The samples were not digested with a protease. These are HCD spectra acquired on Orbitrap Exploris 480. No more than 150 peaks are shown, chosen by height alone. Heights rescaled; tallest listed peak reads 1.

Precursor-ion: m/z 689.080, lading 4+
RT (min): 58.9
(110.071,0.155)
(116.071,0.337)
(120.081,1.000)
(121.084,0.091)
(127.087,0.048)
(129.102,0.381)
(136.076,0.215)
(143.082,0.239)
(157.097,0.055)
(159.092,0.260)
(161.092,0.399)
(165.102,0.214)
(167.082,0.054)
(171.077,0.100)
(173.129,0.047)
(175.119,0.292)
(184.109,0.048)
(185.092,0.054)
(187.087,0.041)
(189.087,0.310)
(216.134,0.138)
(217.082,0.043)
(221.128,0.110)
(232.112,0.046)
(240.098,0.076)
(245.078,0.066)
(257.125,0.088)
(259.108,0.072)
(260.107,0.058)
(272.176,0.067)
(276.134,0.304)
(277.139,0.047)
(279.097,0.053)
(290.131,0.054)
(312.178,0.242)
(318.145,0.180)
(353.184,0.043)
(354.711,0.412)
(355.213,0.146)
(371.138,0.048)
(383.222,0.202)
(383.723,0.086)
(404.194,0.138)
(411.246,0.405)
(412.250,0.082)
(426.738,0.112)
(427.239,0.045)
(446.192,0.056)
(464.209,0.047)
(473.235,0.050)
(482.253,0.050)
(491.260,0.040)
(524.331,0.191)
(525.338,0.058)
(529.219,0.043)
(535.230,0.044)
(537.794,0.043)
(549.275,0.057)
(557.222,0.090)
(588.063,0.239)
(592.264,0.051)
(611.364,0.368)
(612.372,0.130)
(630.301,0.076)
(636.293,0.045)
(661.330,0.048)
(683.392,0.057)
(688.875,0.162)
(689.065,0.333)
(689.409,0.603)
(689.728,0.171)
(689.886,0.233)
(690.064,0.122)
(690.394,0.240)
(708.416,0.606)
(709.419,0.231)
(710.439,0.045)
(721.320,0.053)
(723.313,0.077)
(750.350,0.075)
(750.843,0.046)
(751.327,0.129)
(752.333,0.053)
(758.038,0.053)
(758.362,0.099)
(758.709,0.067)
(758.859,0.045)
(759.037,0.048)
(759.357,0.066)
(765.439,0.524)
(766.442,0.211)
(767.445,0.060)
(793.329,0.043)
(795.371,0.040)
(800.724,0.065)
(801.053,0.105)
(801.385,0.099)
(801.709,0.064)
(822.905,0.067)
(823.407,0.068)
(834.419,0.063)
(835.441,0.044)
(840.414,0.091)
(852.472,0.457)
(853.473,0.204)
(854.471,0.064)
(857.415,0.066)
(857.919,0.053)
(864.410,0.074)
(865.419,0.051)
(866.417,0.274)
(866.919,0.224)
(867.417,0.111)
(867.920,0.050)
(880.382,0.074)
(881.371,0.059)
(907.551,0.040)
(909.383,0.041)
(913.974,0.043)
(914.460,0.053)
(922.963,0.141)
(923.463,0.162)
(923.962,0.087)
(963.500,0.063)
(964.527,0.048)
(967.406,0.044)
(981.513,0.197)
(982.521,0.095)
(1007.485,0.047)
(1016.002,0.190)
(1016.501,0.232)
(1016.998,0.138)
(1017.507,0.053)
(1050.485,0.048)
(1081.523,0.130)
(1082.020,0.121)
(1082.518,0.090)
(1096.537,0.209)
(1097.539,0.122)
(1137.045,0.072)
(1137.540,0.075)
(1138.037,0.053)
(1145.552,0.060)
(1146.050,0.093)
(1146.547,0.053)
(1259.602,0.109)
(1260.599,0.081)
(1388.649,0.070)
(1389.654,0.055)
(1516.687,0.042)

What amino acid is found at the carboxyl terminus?
The residue is arginine (R).

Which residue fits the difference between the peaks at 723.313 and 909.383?
Gap of 186.070 observed, consistent with residue mass 186.079 for tryptophan (W).

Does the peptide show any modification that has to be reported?
No modifications to list.

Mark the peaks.
- 175.119: y_1 +R
- 312.178: y_2 +H
- 411.246: y_3 +V
- 524.331: y_4 +I
- 611.364: y_5 +S
- 708.416: y_6 +P
- 354.711: y_6++
- 765.439: y_7 +G
- 383.222: y_7++
- 852.472: y_8 +S
- 426.738: y_8++
- 981.513: y_9 +E
- 491.260: y_9++
- 1096.537: y_10 +D
- 1259.602: y_11 +Y
- 630.301: y_11++
- 1388.649: y_12 +E
- 1516.687: y_13 +Q
- 822.905: y_14++ +K
- 866.417: y_15++ +S
- 922.963: y_16++ +I
- 1016.002: y_17++ +W
- 1081.523: y_18++ +M
- 1145.552: y_19++ +Q
- 189.087: b_2 +ST
- 464.209: b_4 +FQ
- 723.313: b_6 +QM
- 909.383: b_7 +W
- 835.441: y_8-NH3
- 963.500: y_9-H2O
- 482.253: y_9-H2O++
- 750.350: y_13-NH3++
- 857.415: y_15-H2O++
- 1007.485: y_17-NH3++
- 1137.045: y_19-NH3++
- 171.077: b_2-H2O
- 318.145: b_3-H2O
- 161.092: a_2
- 157.097: internal PS-CO
- 167.082: internal PS-H2O
- 185.092: internal PS
- 216.134: internal SK
- 217.082: internal ES
- 232.112: internal QM-CO
- 245.078: internal DE
- 257.125: internal QQ
- 260.107: internal QM
- 276.134: internal FQ
- 279.097: internal YD
- 404.194: internal FQQ
- 473.235: internal SKQE
- 535.230: internal FQQM
- 110.071: imm H
- 120.081: imm F
- 136.076: imm Y
- 159.092: imm W
- 121.084: imm F isotope
- 277.139: internal FQ isotope
- 355.213: y_6++ isotope
- 383.723: y_7++ isotope
- 412.250: y_3 isotope
- 427.239: y_8++ isotope
- 525.338: y_4 isotope
- 612.372: y_5 isotope
- 709.419: y_6 isotope
- 766.442: y_7 isotope
- 767.445: y_7 2nd isotope
- 823.407: y_14++ isotope
- 853.473: y_8 isotope
- 854.471: y_8 2nd isotope
- 857.919: y_15-H2O++ isotope
- 866.919: y_15++ isotope
- 867.417: y_15++ 2nd isotope
- 867.920: y_15++ 3rd isotope
- 923.463: y_16++ isotope
- 923.962: y_16++ 2nd isotope
- 982.521: y_9 isotope
- 1016.501: y_17++ isotope
- 1016.998: y_17++ 2nd isotope
- 1017.507: y_17++ 3rd isotope
- 1082.020: y_18++ isotope
- 1082.518: y_18++ 2nd isotope
- 1097.539: y_10 isotope
- 1137.540: y_19-NH3++ isotope
- 1138.037: y_19-NH3++ 2nd isotope
- 1146.050: y_19++ isotope
- 1146.547: y_19++ 2nd isotope
- 1260.599: y_11 isotope
- 1389.654: y_12 isotope

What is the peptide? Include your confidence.
STFQQMWISKQEYDESGPSIVHR (prob. 0.99)

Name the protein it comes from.
Actin, cytoplasmic 2 (ACTG1, P63261, Homo sapiens), residues 350 to 372; the same sequence is also encoded elsewhere (other genes: 6).